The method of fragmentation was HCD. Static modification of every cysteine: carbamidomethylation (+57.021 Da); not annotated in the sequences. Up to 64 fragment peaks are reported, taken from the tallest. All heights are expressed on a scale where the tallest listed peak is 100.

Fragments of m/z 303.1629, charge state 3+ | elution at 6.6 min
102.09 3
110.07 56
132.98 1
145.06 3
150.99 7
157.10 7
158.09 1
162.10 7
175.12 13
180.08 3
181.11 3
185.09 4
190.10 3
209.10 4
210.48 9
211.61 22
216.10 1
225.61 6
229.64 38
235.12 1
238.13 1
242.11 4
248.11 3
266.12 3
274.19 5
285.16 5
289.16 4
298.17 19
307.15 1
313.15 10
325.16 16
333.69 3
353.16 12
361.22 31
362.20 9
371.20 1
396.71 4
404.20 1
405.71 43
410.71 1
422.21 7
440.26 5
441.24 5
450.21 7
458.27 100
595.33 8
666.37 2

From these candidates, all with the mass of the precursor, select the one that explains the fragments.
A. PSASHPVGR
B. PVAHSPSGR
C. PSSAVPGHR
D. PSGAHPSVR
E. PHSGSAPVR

Result: D, PSGAHPSVR. Ion matches (b and y): 4 for A, 2 for B, 4 for C, 16 for D and 4 for E.

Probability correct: 99%
Peak labels: immonium H (110.07); internal-SG (145.06); a2 (157.10); y1-NH3 (158.09); y1 (175.12); internal-AH-CO (181.11); b2 (185.09); internal-AH (209.10); internal-SGA (216.10); b5++ (225.61); y4++ (229.64); internal-HP (235.12); b3 (242.11); internal-GAH (266.12); y2 (274.19); a4 (285.16); y5-H2O++ (289.16); y5++ (298.17); b4 (313.15); y6++ (333.69); internal-SGAH (353.16); y3 (361.22); y7++ (362.20); y8-H2O++ (396.71); y8++ (405.71); a5 (422.21); y4-H2O (440.26); y4-NH3 (441.24); b5 (450.21); y4 (458.27); y5 (595.33); y6 (666.37)